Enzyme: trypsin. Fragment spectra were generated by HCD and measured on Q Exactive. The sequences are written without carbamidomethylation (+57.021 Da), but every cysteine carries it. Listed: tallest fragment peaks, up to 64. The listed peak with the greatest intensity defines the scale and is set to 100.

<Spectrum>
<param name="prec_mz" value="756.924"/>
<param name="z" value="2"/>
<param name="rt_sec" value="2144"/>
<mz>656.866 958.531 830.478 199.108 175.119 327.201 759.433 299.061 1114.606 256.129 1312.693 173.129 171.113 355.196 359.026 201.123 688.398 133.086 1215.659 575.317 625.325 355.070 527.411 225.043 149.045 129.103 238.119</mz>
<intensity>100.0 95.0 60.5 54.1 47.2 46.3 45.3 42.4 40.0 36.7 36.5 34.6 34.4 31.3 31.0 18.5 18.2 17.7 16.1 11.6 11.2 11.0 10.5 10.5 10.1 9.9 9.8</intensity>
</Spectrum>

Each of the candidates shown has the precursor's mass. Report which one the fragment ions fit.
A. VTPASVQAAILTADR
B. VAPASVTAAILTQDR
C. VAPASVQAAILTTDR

Final answer: A, VTPASVQAAILTADR. Tally of matched b and y ions: 9 for A, 2 for B and 2 for C.

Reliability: very high
Assignments: internal-TP-CO (171.113), a_2+ (173.129), y_1+ (175.119), internal-TP (199.108), b_2+ (201.123), internal-PAS-H2O (238.119), internal-PAS (256.129), internal-PASV (355.196), y_5+ (575.317), y_13++ (656.866), y_6+ (688.398), y_7+ (759.433), y_8+ (830.478), y_9+ (958.531), y_12+ (1215.659)